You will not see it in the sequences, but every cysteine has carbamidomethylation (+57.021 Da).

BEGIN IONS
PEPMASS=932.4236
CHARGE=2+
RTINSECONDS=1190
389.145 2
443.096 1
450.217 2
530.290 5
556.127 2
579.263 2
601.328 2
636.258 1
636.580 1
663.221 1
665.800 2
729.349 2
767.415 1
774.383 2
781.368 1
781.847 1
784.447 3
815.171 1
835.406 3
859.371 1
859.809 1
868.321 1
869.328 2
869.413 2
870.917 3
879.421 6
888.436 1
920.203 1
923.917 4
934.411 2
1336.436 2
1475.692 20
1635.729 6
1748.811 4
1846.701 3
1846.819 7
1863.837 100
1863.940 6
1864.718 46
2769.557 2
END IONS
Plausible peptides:
* DLCPGGNSDIKQESSEK (confidence 90%)
Mods: only the fixed ones; Elemental formula: C74H122N22O32S; Monoisotopic mass: 1862.8316 Da; Backbone bonds with an ion: 7 of 16; Order taken from the database: P4-I10, K11-Q12, S14-E16
Fragment ions:
389.145  b3
450.217  y4
579.263  y5
729.349  y14-H2O++
835.406  y7
859.371  b16++
923.917  prec-NH3++
1475.692  y14
1635.729  y15
1748.811  y16
1863.837  prec

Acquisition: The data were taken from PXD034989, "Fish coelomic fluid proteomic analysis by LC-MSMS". Peptides were produced with trypsin as the protease. Measurements were performed with timsTOF Pro as the instrument.